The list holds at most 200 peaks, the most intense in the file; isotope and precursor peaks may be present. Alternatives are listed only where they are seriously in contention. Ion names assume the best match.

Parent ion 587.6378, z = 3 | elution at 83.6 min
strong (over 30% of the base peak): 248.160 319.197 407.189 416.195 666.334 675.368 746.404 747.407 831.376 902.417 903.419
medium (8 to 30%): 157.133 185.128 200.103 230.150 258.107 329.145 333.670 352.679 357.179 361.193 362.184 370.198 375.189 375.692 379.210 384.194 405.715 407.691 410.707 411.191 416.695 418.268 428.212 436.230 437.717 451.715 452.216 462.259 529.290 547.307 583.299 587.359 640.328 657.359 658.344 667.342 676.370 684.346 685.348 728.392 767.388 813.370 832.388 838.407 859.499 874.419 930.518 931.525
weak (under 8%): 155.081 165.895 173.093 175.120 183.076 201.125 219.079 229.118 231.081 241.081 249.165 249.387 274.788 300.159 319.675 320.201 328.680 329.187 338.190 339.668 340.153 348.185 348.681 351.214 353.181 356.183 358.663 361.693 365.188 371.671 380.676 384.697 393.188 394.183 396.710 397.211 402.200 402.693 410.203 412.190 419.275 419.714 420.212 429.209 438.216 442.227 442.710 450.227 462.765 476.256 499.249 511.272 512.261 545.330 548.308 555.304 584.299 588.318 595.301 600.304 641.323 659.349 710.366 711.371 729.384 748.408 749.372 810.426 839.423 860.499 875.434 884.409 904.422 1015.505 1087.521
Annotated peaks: y2+ +TK = 248.16, y3+ +A = 319.20, y4+ +V = 418.27, y5+ +E = 547.31, y6+ +Q = 675.37, y6++ = 338.19, y7+ +A = 746.40, y8+ +L = 859.50, y9+ +A = 930.52, b4+ = 379.21, b5+ +G = 436.23, b6+ +F = 583.30, b7+ +T = 684.35, b8+ +M[Oxidation] = 831.38, b8++ = 416.20, b9+ +A = 902.42, b9++ = 451.72, b10+ +L = 1015.51, y2-H2O+ = 230.15, y4-NH3++ = 201.13, y5-H2O+ = 529.29, y6-H2O+ = 657.36, y6-NH3+ = 658.34, y6-H2O++ = 329.19, y7-H2O+ = 728.39, y7-NH3+ = 729.38, y7-NH3++ = 365.19, b4-H2O+ = 361.19, b7-H2O+ = 666.33, b7-H2O++ = 333.67, b8-CH4SO+ = 767.39, b8-H2O+ = 813.37, b8-H2O++ = 407.19, b9-H2O+ = 884.41, b9-H2O++ = 442.71, b10-H2O++ = 499.25, a4+ = 351.21, a6+ = 555.30, a9+ = 874.42, int(AT-H2O) = 155.08, int(AL-CO) = 157.13, int(AT) = 173.09, int(AL) = 185.13, int(AQ) = 200.10, int(M[Oxidation]A) = 219.08, int(EV) = 229.12, int(QE) = 258.11, int(AQE) = 329.15, int(QEV) = 357.18, int(AQEV) = 428.21, int(LAQE) = 442.23, y2+ isotope = 249.17, y3+ isotope = 320.20, b8-H2O++ isotope = 407.69, b8++ isotope = 416.70, y4+ isotope = 419.28, b9++ isotope = 452.22, y5+ isotope = 548.31, b6+ isotope = 584.30, y6-NH3+ isotope = 659.35, b7-H2O+ isotope = 667.34, y6+ isotope = 676.37, b7+ isotope = 685.35, y7+ isotope = 747.41, y7+ 2nd isotope = 748.41, y8+ isotope = 860.50, b9+ isotope = 903.42, b9+ 2nd isotope = 904.42, y9+ isotope = 931.53
Sequences that fit:
1. AGLHGFTM[Oxidation]ALAQEVATK, probability 99%
Mods: oxidation on M8 | Theoretical neutral mass: 1759.8927 Da | Precursor mass error: -0.6 ppm | Cleavages seen: 12 of 16 | Protein's organism: Cupriavidus metallidurans | Order not shown by the fragments: A1-H4, T16-K17

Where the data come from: organism=Cupriavidus metallidurans CH34. Sample details: medium: Tris-buffered mineral salt medium with sodium gluconate. For digestion, trypsin was used. Data were collected with HCD fragmentation on Orbitrap Exploris 480.